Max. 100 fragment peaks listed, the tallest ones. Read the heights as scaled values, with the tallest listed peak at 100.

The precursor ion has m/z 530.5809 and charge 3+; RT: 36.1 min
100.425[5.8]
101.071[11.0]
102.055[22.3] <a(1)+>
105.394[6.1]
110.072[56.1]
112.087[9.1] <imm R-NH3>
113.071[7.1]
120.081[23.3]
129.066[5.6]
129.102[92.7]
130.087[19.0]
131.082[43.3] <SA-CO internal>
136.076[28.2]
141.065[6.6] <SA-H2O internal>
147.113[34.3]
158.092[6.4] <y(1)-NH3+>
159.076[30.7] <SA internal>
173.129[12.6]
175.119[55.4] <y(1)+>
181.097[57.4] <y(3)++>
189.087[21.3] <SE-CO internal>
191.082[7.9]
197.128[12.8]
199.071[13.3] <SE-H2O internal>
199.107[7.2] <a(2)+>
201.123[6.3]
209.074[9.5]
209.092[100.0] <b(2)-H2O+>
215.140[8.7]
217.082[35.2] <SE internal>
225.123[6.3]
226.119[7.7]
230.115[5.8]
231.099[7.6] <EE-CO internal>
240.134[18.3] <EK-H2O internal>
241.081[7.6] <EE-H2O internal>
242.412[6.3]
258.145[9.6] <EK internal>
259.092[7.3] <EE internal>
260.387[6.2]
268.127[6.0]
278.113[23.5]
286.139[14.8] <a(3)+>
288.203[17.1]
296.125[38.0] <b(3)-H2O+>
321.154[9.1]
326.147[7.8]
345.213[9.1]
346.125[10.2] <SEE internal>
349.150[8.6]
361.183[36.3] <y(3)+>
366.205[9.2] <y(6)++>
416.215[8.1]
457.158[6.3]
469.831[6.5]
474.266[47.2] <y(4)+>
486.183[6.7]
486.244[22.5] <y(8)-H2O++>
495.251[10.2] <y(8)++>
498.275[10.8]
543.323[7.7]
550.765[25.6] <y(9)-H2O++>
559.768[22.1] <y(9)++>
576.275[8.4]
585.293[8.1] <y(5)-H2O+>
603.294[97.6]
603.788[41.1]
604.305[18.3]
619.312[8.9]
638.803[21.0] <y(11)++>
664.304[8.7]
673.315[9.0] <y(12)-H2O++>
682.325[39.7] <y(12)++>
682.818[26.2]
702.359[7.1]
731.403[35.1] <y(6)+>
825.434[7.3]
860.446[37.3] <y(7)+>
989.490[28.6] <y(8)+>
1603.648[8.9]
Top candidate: EPSASEEEKELGER
ID confidence: high
Mods: none
Elemental formula: C64H104N18O29
Monoisotopic mass: 1588.7217 Da
Precursor error: -0.5 ppm
Matched intensity: 54%
From protein: DNA repair and recombination protein RAD54B (RAD54B, Q9Y620)
Protein's organism: Homo sapiens
Order taken from the database: E1-P2, A4-S5, K9-E10, G12-E13

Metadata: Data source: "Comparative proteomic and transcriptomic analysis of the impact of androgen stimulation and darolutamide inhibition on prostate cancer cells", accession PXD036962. Sampled organism(s): Homo sapiens. Proteolysis was carried out with trypsin. Spectra were acquired by HCD fragmentation; the instrument was Q Exactive Plus.